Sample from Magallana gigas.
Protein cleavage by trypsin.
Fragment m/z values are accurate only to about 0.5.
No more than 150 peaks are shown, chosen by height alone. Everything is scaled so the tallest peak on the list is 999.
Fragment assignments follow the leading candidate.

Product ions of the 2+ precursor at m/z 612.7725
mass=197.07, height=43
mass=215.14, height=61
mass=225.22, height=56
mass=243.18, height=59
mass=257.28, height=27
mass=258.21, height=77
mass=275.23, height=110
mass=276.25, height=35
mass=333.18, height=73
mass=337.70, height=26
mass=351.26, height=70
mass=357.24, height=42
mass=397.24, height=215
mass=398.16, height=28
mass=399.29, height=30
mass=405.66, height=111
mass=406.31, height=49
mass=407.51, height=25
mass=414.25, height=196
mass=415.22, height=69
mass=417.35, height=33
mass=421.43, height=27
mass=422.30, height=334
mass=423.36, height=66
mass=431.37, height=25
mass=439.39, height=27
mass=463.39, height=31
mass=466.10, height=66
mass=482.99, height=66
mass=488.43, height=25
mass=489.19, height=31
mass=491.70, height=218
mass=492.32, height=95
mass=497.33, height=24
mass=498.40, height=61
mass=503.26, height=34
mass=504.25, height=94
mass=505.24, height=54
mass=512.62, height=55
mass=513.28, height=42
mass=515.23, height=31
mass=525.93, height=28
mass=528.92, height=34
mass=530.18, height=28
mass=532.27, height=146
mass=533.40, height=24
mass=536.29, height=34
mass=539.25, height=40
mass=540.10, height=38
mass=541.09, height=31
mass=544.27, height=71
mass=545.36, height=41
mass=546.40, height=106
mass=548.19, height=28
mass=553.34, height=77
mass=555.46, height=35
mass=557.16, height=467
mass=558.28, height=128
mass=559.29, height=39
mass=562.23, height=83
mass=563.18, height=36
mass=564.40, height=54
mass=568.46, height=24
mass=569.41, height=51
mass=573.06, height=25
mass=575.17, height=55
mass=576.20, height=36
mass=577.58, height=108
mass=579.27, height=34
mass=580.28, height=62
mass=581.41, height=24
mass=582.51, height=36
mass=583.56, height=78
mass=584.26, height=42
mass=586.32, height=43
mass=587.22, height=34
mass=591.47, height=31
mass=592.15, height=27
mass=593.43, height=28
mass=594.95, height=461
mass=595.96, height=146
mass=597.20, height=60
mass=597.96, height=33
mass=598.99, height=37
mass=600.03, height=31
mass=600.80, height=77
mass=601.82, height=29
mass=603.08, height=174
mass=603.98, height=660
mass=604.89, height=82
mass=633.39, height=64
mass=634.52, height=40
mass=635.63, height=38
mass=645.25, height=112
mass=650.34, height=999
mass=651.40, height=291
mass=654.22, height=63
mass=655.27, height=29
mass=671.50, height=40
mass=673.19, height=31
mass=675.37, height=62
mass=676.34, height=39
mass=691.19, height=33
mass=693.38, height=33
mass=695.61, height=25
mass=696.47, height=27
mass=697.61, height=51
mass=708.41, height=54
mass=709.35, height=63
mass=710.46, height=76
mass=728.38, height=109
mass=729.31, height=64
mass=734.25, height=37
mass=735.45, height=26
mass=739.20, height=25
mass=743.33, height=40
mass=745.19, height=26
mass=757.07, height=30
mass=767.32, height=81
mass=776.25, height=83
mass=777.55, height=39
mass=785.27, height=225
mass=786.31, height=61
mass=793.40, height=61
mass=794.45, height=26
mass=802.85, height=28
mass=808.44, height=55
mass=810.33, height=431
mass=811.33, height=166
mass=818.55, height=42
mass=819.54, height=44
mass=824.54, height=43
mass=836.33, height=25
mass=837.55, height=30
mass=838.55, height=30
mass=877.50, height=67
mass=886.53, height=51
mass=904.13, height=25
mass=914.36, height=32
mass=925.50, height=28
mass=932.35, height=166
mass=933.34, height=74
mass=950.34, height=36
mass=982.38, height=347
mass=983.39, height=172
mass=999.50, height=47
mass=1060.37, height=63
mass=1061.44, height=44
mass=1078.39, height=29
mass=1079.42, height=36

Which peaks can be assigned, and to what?
275.23: y2 +QK
422.30: y3 +F
553.34: y4 +M
650.34: y5 +P
810.33: y6 +C(+57.02)
405.66: y6++
982.38: y8 +GD
491.70: y8++
243.18: b2 +EI
575.17: b5 +GDC(+57.02)
950.34: b8 +PMF
1078.39: b9 +Q
536.29: y4-NH3
225.22: b2-H2O
397.24: b4-H2O
557.16: b5-H2O
654.22: b6-H2O
785.27: b7-H2O
932.35: b8-H2O
215.14: a2
603.98: parent-H2O++
398.16: b4-H2O M+1
423.36: y3 M+1
558.28: b5-H2O M+1
651.40: y5 M+1
655.27: b6-H2O M+1
786.31: b7-H2O M+1
811.33: y6 M+1
933.34: b8-H2O M+1
983.39: y8 M+1

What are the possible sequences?
EIGDC(+57.02)PMFQK [99%]

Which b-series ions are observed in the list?
b2, b5, b8 and b9.

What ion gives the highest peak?
It is y5 at m/z 650.34: the last 5 residues (PMFQK), charge 1+.